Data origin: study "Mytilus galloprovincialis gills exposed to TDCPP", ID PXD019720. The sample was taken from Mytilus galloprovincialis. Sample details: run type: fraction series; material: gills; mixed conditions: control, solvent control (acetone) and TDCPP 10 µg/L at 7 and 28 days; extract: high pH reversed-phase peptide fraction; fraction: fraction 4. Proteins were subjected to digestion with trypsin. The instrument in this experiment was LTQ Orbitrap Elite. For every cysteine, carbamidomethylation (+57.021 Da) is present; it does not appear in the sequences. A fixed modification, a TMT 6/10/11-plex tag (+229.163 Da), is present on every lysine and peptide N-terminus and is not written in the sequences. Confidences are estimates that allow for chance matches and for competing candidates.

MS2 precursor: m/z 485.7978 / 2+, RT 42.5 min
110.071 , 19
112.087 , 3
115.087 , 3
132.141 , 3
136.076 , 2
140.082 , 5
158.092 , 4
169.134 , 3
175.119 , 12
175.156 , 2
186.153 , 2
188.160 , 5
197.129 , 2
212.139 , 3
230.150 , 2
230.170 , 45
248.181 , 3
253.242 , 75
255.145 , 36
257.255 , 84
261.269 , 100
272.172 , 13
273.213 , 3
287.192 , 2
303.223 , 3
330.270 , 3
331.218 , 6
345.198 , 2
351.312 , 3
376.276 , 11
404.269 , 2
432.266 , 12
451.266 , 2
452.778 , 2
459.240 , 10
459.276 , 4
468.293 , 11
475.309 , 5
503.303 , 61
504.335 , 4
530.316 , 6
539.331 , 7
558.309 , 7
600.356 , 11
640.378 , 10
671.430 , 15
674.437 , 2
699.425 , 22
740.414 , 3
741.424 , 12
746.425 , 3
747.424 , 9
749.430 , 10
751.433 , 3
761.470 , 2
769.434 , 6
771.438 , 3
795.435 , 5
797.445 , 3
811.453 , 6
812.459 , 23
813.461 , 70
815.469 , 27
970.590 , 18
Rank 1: TTAPVPR
Reliability: 0.99
Modifications: only the fixed ones | Chemical formula: C40[13C]4H76N11[15N]O12 | Matched intensity: 35% | Cleavages seen: 6 of 6 | Protein: Uncharacterized protein (MGAL_10B047110, A0A8B6GI71) | Organism: Mytilus galloprovincialis | Stretches of unproven order: none
Annotated peaks:
y1: 175.119
y2: 272.172
y4: 468.293
y5: 539.331
y6: 640.378
b1: 331.218
b2: 432.266
b3: 503.303
b4: 600.356
b5: 699.425
y1-NH3: 158.092
y2-NH3: 255.145
y4-NH3: 451.266
a1: 303.223
a2: 404.269
a3: 475.309
a5: 671.430
precursor: 970.590
imm R-NH3: 112.087
cleaved tag: 230.170